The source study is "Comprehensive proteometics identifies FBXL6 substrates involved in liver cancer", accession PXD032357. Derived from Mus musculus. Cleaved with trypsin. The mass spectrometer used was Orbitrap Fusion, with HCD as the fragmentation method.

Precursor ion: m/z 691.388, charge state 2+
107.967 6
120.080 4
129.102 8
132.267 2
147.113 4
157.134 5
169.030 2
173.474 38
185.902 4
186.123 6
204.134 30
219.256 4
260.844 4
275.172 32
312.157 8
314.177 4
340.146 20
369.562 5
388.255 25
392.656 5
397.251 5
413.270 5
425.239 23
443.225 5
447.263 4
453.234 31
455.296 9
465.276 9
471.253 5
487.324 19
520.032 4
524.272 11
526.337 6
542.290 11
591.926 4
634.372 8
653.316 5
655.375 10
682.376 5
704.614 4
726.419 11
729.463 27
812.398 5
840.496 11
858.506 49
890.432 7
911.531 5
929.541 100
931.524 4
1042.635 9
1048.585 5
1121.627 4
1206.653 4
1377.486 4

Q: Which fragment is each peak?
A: 147.113 y1, 204.134 y2, 275.172 y3, 388.255 y4, 487.324 y5, 729.463 y6, 858.506 y7, 929.541 y8, 465.276 y8++, 1042.635 y9, 453.234 b4, 524.272 b5, 653.316 b6, 129.102 y1-H2O, 186.123 y2-H2O, 840.496 y7-H2O, 911.531 y8-H2O, 312.157 a3, 425.239 a4, 443.225 int. AEK[GG], 455.296 int. K[GG]VL, 526.337 int. K[GG]VLA, 542.290 int. AEK[GG]V

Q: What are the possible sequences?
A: [Gln->pyro-Glu]-QDLLAEK[GG]VLAGK, probability 99%

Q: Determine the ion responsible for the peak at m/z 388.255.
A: m/z: 388.255 | Ion: y4 | Description: the last 4 residues (LAGK), charge 1+

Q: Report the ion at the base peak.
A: For m/z 929.541, the assignment is y8: the last 8 residues (AEKVLAGK), charge 1+.

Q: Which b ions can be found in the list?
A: b4, b5 and b6.